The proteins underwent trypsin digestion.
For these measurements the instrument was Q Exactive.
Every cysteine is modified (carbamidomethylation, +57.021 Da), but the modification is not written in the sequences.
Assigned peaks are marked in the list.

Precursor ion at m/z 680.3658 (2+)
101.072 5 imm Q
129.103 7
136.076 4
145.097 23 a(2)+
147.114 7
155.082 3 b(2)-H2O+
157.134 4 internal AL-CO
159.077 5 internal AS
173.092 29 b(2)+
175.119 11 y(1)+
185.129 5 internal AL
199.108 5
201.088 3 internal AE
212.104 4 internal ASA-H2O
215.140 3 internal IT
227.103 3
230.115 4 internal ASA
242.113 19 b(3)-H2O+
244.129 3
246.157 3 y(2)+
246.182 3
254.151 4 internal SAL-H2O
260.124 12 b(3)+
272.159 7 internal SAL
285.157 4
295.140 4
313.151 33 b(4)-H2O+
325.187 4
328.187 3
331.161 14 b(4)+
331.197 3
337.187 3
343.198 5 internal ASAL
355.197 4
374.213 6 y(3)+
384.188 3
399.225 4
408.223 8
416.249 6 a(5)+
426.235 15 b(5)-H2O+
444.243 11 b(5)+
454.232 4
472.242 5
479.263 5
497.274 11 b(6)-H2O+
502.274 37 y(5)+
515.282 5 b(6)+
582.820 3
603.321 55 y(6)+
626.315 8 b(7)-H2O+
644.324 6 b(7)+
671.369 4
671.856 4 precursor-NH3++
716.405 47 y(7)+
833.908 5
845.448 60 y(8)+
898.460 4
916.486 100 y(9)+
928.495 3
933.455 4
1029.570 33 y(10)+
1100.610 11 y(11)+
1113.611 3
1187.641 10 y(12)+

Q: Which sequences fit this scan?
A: TASALAEITGAQAR - confident, 99%

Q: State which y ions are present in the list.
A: y1, y2, y3, y5, y6, y7, y8, y9, y10, y11 and y12.

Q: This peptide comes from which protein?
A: Phosphoenolpyruvate carboxylase (ppc, A0AAW9D4N2, Burkholderia thailandensis), residues 887 to 900.

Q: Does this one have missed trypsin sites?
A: No, none.